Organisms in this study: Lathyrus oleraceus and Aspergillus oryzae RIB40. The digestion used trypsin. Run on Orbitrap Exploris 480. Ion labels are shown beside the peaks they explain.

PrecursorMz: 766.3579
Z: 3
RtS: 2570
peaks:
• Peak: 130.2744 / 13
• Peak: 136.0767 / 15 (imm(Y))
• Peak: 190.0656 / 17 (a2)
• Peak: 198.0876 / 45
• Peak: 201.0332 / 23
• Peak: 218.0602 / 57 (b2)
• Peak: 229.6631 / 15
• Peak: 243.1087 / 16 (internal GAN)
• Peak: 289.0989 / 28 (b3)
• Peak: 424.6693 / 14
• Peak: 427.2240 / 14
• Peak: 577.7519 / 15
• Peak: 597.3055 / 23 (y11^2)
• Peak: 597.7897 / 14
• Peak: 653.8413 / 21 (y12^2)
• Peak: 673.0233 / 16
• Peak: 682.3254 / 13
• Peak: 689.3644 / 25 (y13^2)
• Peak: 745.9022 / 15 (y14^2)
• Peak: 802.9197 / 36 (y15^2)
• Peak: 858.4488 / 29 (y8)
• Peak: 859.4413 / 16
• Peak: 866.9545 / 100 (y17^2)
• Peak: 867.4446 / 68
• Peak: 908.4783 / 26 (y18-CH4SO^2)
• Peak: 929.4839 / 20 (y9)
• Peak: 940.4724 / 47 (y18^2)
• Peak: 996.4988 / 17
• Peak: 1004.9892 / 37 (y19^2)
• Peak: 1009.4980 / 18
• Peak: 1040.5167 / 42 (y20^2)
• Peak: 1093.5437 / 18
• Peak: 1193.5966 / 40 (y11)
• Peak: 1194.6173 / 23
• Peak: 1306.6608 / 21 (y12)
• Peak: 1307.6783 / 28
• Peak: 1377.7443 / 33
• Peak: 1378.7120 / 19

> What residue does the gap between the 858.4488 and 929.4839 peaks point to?
Gap of 71.0351 observed, consistent with residue mass 71.0371 for alanine (A).

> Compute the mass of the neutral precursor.
It is 2296.052 Da, since (m/z − 1.00728) × 3 gives that value.

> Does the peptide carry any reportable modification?
Yes, this peptide carries carbamidomethylation on C2 and oxidation on M5.

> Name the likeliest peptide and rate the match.
  GC[+57.0215]AEM[+15.9949]GANIALTYASRPQGGEK | very strong, 99%